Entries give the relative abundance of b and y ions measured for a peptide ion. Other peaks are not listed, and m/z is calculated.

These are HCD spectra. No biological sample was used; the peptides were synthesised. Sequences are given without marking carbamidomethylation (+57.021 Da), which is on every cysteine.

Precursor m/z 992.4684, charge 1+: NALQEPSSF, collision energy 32
166.086: 6 [y1]
186.087: 32 [b2]
253.118: 18 [y2]
299.171: 59 [b3]
340.150: 12 [y3]
427.230: 19 [b4]
437.203: 100 [y4]
556.273: 30 [b5]
566.246: 8 [y5]
694.304: 3 [y6]
807.388: 1 [y7]

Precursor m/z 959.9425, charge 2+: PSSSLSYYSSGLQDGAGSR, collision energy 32
175.119: 9 [y1]
185.092: 20 [b2]
359.156: 20 [b4]
447.231: 100 [y5]
472.240: 8 [b5]
562.258: 33 [y6]
690.317: 15 [y7]
860.422: 18 [y9]
947.454: 21 [y10]
1034.486: 59 [y11]
1197.549: 54 [y12]
1360.613: 29 [y13]
1447.645: 50 [y14]

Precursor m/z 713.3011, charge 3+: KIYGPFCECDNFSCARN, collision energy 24
133.061: 8 [y1]
242.186: 11 [b2]
260.618: 2 [y4++]
289.162: 14 [y2]
304.134: 6 [y5++]
360.199: 14 [y3]
377.669: 10 [y6++]
405.250: 22 [b3]
433.715: 3 [b7++]
462.271: 7 [b4]
498.236: 3 [b8++]
520.230: 34 [y4]
559.324: 2 [b5]
572.219: 7 [y9++]
578.252: 4 [b9++]
607.262: 100 [y5]
635.765: 8 [b10++]
636.740: 3 [y10++]
692.787: 14 [b11++]
706.392: 23 [b6]
716.756: 8 [y11++]
754.330: 35 [y6]
766.321: 28 [b12++]
790.290: 3 [y12++]
809.837: 3 [b13++]
838.816: 11 [y13++]
866.423: 10 [b7]
868.373: 18 [y7]
948.859: 11 [y15++]
983.400: 12 [y8]
995.466: 14 [b8]
1003.421: 7 [b16++]
1143.431: 9 [y9]
1155.496: 3 [b9]
1270.523: 3 [b10]
1272.473: 3 [y10]
1384.566: 4 [b11]

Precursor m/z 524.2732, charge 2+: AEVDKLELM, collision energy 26
150.058: 51 [y1]
201.087: 79 [b2]
263.142: 22 [y2]
300.155: 7 [b3]
392.185: 1 [y3]
393.206: 4 [b7++]
415.182: 2 [b4]
424.233: 8 [y7++]
449.748: 4 [b8++]
488.755: 1 [y8++]
505.269: 2 [y4]
543.277: 3 [b5]
633.364: 6 [y5]
656.361: 7 [b6]
748.391: 42 [y6]
785.404: 49 [b7]
847.459: 100 [y7]
898.488: 44 [b8]
976.502: 3 [y8]

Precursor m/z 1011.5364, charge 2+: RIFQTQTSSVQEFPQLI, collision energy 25
270.192: 2 [b2]
470.297: 83 [y4]
545.319: 4 [b4]
617.366: 13 [y5]
638.836: 4 [b11++]
646.367: 4 [b5]
703.357: 18 [b12++]
774.426: 5 [b6]
776.891: 8 [b13++]
875.473: 6 [b7]
889.447: 3 [b15++]
945.989: 14 [b16++]
962.505: 9 [b8]
1049.537: 4 [b9]
1148.606: 25 [b10]
1276.664: 15 [b11]
1405.707: 33 [b12]
1552.775: 100 [b13]

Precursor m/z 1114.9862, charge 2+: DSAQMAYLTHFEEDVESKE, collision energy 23
274.103: 15 [b3]
276.155: 55 [y2]
363.187: 100 [y3]
402.162: 50 [b4]
492.230: 54 [y4]
533.202: 37 [b5]
591.298: 74 [y5]
604.240: 53 [b6]
706.325: 47 [y6]
767.303: 51 [b7]
813.370: 9 [y13++]
819.841: 12 [b14++]
835.368: 27 [y7]
848.889: 14 [y14++]
869.375: 10 [b15++]
880.387: 28 [b8]
914.409: 21 [y15++]
964.411: 33 [y8]
978.438: 30 [y16++]
981.435: 15 [b9]
1013.957: 22 [y17++]
1041.460: 13 [b18++]
1057.473: 39 [y18++]
1111.479: 45 [y9]
1118.494: 21 [b10]
1248.538: 65 [y10]
1265.562: 25 [b11]
1349.586: 81 [y11]
1394.604: 24 [b12]
1462.670: 66 [y12]
1523.647: 32 [b13]
1625.733: 53 [y13]
1638.674: 42 [b14]
1696.770: 36 [y14]
1737.742: 45 [b15]
1827.811: 18 [y15]
1866.785: 34 [b16]
1953.817: 18 [b17]

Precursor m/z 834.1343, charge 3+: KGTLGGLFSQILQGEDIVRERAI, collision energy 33
132.102: 1 [y1]
186.124: 10 [b2]
287.171: 6 [b3]
359.240: 5 [y3]
400.255: 7 [b4]
428.772: 20 [y7++]
486.285: 9 [y8++]
488.283: 3 [y4]
514.298: 3 [b6]
579.317: 3 [y10++]
627.382: 9 [b7]
643.347: 4 [y11++]
699.889: 7 [y12++]
743.452: 3 [y6]
756.431: 7 [y13++]
774.451: 2 [b8]
820.460: 7 [y14++]
856.536: 8 [y7]
863.976: 21 [y15++]
937.510: 38 [y16++]
971.563: 3 [y8]
989.541: 5 [b10]
994.052: 13 [y17++]
1022.563: 33 [y18++]
1051.074: 100 [y19++]
1102.625: 5 [b11]
1107.616: 28 [y20++]
1149.632: 4 [b21++]
1158.140: 17 [y21++]
1186.650: 51 [y22++]

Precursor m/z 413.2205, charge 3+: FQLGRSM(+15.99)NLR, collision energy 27
175.119: 4 [y1]
276.134: 16 [b2]
288.203: 1 [y2]
389.218: 1 [b3]
396.711: 1 [y6++]
402.246: 1 [y3]
425.222: 22 [y7++]
481.764: 100 [y8++]
545.793: 33 [y9++]
549.281: 1 [y4]
636.313: 1 [y5]

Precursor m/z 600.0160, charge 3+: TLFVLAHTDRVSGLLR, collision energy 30
175.119: 4 [y1]
215.139: 18 [b2]
362.207: 8 [b3]
400.759: 2 [y7++]
461.276: 3 [b4]
508.796: 4 [y9++]
545.341: 1 [y5]
577.325: 13 [y10++]
577.819: 4 [b10++]
612.844: 26 [y11++]
644.409: 1 [y6]
669.386: 50 [y12++]
718.920: 42 [y13++]
792.454: 100 [y14++]
800.510: 2 [y7]
848.996: 3 [y15++]

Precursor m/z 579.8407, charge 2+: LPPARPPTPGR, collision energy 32
175.119: 64 [y1]
211.144: 26 [b2]
474.772: 22 [y9++]
523.299: 100 [y10++]
535.335: 23 [b5]
624.346: 52 [y6]
948.537: 29 [y9]
984.562: 13 [b10]

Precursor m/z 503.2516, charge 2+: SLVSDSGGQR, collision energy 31
175.119: 2 [y1]
201.123: 60 [b2]
300.192: 8 [b3]
303.178: 1 [y2]
310.143: 1 [y6++]
353.659: 1 [y7++]
360.199: 2 [y3]
387.224: 2 [b4]
403.194: 4 [y8++]
417.220: 7 [y4]
459.736: 1 [y9++]
502.251: 1 [b5]
504.252: 27 [y5]
619.279: 23 [y6]
706.311: 100 [y7]
805.380: 67 [y8]

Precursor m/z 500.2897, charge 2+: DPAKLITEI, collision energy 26
132.102: 95 [y1]
213.087: 22 [b2]
261.145: 15 [y2]
284.124: 15 [b3]
319.697: 1 [b6++]
362.192: 23 [y3]
370.221: 7 [b7++]
412.219: 15 [b4]
434.742: 19 [b8++]
442.776: 24 [y8++]
475.276: 3 [y4]
525.303: 26 [b5]
588.360: 3 [y5]
638.387: 59 [b6]
716.455: 14 [y6]
739.435: 48 [b7]
787.492: 26 [y7]
868.477: 100 [b8]

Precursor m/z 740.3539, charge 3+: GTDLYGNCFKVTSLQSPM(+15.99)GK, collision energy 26
159.076: 8 [b2]
204.134: 3 [y2]
274.103: 37 [b3]
351.170: 2 [y3]
387.187: 19 [b4]
432.218: 2 [y8++]
448.222: 16 [y4]
482.742: 3 [y9++]
535.254: 24 [y5]
550.251: 11 [b5]
596.324: 4 [y11++]
607.272: 4 [b6]
628.292: 1 [b11++]
663.313: 17 [y6]
678.816: 3 [b12++]
722.332: 4 [b13++]
749.873: 8 [y13++]
776.397: 10 [y7]
806.895: 11 [y14++]
835.405: 87 [y15++]
863.429: 23 [y8]
916.937: 100 [y16++]
964.477: 20 [y9]
973.479: 17 [y17++]
1028.414: 2 [b9]
1030.993: 22 [y18++]
1063.545: 8 [y10]
1156.509: 2 [b10]
1191.640: 2 [y11]
1255.578: 4 [b11]
1338.709: 2 [y12]
1356.625: 2 [b12]